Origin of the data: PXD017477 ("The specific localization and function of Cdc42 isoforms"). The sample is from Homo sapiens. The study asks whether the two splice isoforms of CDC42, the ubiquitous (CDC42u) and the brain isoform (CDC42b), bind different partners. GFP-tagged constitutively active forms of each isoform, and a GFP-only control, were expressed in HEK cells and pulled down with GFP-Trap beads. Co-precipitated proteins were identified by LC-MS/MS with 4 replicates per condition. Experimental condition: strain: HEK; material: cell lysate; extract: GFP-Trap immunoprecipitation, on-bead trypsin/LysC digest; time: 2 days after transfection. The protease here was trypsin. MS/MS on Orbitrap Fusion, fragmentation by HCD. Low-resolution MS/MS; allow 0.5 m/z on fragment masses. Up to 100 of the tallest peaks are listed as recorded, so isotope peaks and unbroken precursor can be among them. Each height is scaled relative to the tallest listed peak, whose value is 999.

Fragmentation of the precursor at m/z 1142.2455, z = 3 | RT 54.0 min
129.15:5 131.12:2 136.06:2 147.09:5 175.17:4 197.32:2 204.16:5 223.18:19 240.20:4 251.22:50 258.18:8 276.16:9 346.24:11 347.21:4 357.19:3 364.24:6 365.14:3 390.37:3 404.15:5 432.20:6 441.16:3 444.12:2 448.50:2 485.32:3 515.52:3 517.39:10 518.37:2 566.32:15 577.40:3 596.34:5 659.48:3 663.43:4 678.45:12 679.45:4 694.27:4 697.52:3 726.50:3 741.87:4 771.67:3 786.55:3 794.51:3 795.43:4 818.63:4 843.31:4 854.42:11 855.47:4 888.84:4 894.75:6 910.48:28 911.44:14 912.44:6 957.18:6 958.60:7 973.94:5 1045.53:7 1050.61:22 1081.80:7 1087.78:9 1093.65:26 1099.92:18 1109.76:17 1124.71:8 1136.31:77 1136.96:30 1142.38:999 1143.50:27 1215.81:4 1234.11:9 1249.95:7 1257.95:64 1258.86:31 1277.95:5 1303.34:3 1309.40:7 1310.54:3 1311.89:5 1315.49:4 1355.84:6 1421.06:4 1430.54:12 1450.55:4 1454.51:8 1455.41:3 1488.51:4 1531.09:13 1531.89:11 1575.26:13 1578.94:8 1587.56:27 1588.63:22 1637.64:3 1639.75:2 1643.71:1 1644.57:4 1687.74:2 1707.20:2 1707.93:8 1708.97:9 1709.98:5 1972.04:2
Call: HLLSDQTDPFN[Deamidated]RSPLTMDQIRPNTELKEK (fair, 70%); alternatively HLLSDQTDPFNR[Deamidated]SPLTMDQIRPNTELKEK (speculative, 10%)
Ions assigned (top candidate):
mz,ion
129.15,y1-H2O
147.09,y1
223.18,a2
251.22,b2
258.18,y2-H2O
276.16,y2
346.24,b3-H2O
364.24,b3
404.15,y3
517.39,y4
518.37,y4 isotope
566.32,b5
678.45,y11++
694.27,b6
795.43,b7
910.48,b8
911.44,b8 isotope
957.18,y16++
958.60,y8
1050.61,b27+++
1093.65,b28+++
1099.92,b19++
1234.11,b21++
1257.95,y21++
1355.84,y11
1430.54,y24++
1454.51,b25++
1531.09,y26++
1575.26,b27++
1578.94,y27-H2O++
1587.56,y27++
1644.57,y28++